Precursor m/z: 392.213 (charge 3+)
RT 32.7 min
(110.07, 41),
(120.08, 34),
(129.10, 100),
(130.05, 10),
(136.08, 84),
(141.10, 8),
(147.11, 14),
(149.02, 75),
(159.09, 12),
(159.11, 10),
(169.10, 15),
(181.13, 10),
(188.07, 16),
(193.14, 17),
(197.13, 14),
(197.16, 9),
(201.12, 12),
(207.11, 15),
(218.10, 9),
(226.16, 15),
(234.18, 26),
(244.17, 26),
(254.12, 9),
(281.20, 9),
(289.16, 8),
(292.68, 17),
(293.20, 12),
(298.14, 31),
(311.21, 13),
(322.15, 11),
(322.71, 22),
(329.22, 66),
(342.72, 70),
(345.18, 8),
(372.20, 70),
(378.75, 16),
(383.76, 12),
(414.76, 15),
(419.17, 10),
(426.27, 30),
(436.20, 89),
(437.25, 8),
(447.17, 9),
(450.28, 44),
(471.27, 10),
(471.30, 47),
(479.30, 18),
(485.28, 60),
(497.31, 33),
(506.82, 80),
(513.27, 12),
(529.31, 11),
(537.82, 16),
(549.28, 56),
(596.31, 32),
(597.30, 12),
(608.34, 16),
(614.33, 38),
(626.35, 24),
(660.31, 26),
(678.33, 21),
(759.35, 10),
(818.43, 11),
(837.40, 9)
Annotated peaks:
| m/z | ion |
|---|---|
| 322.15 | y2 |
| 436.20 | y3 |
| 549.28 | y4 |
| 678.33 | y5 |
| 329.22 | b3 |
| 426.27 | b4 |
| 497.31 | b5 |
| 626.35 | b6 |
| 372.20 | y3-CH4SO |
| 419.17 | y3-NH3 |
| 485.28 | y4-CH4SO |
| 614.33 | y5-CH4SO |
| 660.31 | y5-H2O |
| 311.21 | b3-H2O |
| 479.30 | b5-H2O |
| 608.34 | b6-H2O |
| 298.14 | PAE internal |
| 513.27 | EINR internal |
Top candidate: KSLPAEINRM(+15.99) (confidence 0.99)
Explained intensity: 37%
Organism: Homo sapiens
Measured neutral mass: 1173.617 Da
Residues the ladder does not order: K1-L3, R9-M10

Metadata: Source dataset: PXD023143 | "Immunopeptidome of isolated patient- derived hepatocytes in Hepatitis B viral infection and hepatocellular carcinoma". Material from Homo sapiens was analysed. Sample details: extract: HLA-I bound peptides (immunoprecipitation). The peptides were measured without protease digestion. Instrument = Orbitrap Fusion Lumos; fragmentation = HCD.